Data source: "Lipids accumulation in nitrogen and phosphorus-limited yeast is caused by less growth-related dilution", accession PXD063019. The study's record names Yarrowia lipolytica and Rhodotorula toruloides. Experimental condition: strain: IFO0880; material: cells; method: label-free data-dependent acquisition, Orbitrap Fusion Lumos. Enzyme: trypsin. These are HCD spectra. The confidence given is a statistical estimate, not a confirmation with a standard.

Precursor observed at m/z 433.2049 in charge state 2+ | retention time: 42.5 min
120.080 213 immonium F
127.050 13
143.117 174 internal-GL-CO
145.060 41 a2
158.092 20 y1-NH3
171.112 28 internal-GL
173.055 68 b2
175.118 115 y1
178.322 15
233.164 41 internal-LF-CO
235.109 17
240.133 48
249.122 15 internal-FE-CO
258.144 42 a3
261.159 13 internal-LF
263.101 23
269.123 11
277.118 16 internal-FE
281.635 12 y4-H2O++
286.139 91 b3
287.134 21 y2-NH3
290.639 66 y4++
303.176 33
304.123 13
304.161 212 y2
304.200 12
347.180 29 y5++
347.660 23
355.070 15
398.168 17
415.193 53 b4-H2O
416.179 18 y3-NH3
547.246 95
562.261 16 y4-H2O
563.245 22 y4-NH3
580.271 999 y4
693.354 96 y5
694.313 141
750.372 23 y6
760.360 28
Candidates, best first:
#1 DGLFEER (prob. 0.99)
Mods: none; Monoisotopic mass: 864.3977 Da; Error: -2.9 ppm; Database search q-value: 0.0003; Order not fixed by the main ion series: F4-E5